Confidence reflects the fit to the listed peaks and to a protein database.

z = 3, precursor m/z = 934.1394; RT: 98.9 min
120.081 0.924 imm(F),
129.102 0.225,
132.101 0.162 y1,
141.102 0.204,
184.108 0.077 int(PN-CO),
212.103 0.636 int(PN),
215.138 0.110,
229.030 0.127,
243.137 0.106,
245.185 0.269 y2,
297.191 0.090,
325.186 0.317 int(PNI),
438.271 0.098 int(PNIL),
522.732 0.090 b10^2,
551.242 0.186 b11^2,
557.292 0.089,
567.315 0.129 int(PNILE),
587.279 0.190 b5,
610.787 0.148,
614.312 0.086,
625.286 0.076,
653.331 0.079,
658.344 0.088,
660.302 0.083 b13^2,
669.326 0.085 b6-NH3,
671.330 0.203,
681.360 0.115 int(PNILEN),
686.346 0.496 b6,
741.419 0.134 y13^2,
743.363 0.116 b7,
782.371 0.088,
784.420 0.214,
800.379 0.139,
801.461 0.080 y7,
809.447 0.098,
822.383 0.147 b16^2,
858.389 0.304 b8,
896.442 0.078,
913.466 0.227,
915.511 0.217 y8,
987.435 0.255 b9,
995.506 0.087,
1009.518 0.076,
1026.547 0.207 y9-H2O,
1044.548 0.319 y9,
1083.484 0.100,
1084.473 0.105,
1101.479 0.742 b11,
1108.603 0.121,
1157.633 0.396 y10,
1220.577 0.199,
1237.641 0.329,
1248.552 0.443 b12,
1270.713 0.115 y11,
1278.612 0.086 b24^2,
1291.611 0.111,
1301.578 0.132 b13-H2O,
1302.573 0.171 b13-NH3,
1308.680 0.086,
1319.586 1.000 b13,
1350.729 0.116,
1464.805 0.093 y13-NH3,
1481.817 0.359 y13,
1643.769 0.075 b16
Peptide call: KD[Carbamidomethyl]ATNVGDEGGFAPNILENKEGLELL
Posterior probability: 40%
Other possibilities: [Carbamidomethyl]-KDATNVGDEGGFAPNILENKEGLELL [25%]; something unlisted [35%]
The fragments leave the site open.
Precursor neutral mass: 2799.396 Da

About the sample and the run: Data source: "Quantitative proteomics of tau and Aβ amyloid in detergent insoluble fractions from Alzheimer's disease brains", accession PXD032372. The material is from Homo sapiens. Experimental condition: material: frontal cortex; clinical group: Alzheimer's disease. Digestion protease: Lys-N. Tandem mass spectra were obtained on Orbitrap Eclipse by means of HCD fragmentation.